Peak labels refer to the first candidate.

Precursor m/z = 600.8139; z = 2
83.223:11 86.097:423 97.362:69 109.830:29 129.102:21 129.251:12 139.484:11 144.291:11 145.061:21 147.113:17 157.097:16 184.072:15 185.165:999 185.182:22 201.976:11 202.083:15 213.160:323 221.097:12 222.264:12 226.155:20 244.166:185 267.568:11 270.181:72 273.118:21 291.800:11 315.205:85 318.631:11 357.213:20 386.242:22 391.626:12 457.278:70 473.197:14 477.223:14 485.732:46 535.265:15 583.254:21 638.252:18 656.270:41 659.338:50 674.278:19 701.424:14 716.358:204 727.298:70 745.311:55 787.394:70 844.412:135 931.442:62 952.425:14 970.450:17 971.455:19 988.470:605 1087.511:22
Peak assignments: 147.11 y1, 244.17 y2, 315.21 y3, 386.24 y4, 457.28 y5, 659.34 y7, 716.36 y8, 787.39 y9, 844.41 y10, 931.44 y11, 988.47 y12, 213.16 b2, 270.18 b3, 357.21 b4, 129.10 y1-H2O, 226.16 y2-H2O, 970.45 y12-H2O, 485.73 y12-H2O^2+, 535.27 y13-H2O^2+, 185.17 a2, 145.06 GS internal, 157.10 VG internal, 184.07 GSG-H2O internal, 202.08 GSG internal, 273.12 GSGA internal, 86.10 immonium L/I, 971.46 y12-H2O M+1
What it could be:
1. LVGSGAGSDAAAPK: 99%
PTMs: none
Elemental formula: C50H85N15O19
Calculated mass: 1199.6146 Da
Error: -1.1 ppm
Matched intensity: 87%
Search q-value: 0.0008
Source protein: Phage tail protein (Pden_1996, A1B3J4)
Position in protein: 80-93
Order not fixed by the main ion series: L1-V2, S8-D9

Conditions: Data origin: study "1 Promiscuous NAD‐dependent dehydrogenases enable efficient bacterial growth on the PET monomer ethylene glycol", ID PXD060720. In terms of species, the sample is from Paracoccus denitrificans SD1. Sample details: material: cells. Digestion protease: trypsin. Spectra from Orbitrap Exploris 480, fragmentation method HCD.